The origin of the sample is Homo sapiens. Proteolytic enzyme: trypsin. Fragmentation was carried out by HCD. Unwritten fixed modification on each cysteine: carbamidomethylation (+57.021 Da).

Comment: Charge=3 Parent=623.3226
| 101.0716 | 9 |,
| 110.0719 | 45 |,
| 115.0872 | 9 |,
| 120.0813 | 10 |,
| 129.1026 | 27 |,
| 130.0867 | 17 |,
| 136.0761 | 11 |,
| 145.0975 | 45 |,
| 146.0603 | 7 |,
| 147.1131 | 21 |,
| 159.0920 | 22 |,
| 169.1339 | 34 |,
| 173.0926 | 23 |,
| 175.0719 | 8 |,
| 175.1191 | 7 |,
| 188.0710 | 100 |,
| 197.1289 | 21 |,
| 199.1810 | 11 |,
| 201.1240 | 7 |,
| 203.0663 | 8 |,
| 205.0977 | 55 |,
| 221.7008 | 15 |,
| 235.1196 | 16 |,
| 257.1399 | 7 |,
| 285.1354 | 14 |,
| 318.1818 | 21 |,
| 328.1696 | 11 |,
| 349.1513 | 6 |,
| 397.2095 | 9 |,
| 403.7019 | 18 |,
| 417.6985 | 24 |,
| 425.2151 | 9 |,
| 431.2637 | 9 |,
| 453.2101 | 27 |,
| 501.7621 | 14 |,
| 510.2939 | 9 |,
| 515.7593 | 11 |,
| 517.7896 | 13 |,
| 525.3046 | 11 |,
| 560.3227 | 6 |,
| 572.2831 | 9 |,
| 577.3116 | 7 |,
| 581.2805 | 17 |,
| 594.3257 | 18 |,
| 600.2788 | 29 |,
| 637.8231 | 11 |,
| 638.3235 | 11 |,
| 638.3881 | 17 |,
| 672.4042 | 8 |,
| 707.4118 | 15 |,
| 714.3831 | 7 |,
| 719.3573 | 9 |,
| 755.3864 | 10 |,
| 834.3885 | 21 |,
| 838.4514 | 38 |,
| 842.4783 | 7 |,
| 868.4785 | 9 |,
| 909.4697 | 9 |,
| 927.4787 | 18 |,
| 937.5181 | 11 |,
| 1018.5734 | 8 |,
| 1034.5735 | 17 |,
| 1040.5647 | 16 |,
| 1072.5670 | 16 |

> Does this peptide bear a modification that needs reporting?
No, none.

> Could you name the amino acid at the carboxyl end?
Residue: lysine (K).

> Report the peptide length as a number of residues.
It has 16 residues.

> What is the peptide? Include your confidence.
{"DSLHFPHPVMIYANVK": "near certain, 99%"}

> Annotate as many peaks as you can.
Imm-H 110.0719, Imm-F 120.0813, y1-H2O 129.1026, y1-NH3 130.0867, Imm-Y 136.0761, y1 147.1131, a2 175.0719, b2 203.0663, PVM internal 328.1696, YAN internal 349.1513, b7^2 417.6985, a4 425.2151, y4 431.2637, b4 453.2101, b9^2 515.7593, y9^2 517.7896, a5 572.2831, b10^2 581.2805, y5 594.3257, b5 600.2788, b11^2 637.8231, b11^2 M+1 638.3235, y6 707.4118, b12^2 719.3573, b7 834.3885, y7 838.4514, y8 937.5181, y9 1034.5735

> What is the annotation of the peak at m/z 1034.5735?
The ion observed at m/z 1034.5735 is y9. It represents the last 9 residues (PVMIYANVK), charge 1+.

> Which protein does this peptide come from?
Calcium-activated chloride channel regulator 2 (CLCA2, Q9UQC9), residues 614 to 629.

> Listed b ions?
b2, b4, b5, b7, b9, b10, b11 and b12.

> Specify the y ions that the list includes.
y1, y4, y5, y6, y7, y8 and y9.